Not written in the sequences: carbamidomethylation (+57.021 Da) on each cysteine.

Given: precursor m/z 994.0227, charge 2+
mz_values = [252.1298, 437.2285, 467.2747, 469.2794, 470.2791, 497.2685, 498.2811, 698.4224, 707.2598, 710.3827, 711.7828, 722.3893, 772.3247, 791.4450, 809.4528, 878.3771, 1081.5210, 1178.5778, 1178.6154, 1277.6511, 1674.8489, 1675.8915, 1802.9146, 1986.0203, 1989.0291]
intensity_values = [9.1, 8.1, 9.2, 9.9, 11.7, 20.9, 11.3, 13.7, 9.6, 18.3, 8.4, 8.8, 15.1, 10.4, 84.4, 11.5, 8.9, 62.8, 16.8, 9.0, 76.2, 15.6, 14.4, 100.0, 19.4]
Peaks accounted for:
| m/z | ion |
|---|---|
| 772.3247 | y6 |
| 1081.5210 | y9 |
| 1178.5778 | y10 |
| 1277.6511 | y11 |
| 1674.8489 | y15 |
| 1802.9146 | y16 |
| 710.3827 | b7 |
| 809.4528 | b8 |
| 791.4450 | b8-H2O |
| 497.2685 | PTQAV internal |
Putative IDs:
1. ALQPTQAVPPVIGDYDFR - highly likely
Modified residues: none | Calculated mass: 1986.0211 Da | Precursor mass error: +4.9 ppm | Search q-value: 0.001 | Specificity: one end was not made by the enzyme

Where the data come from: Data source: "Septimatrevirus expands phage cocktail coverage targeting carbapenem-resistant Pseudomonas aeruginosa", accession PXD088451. Proteins were digested with trypsin. Tandem mass spectra were obtained on timsTOF HT.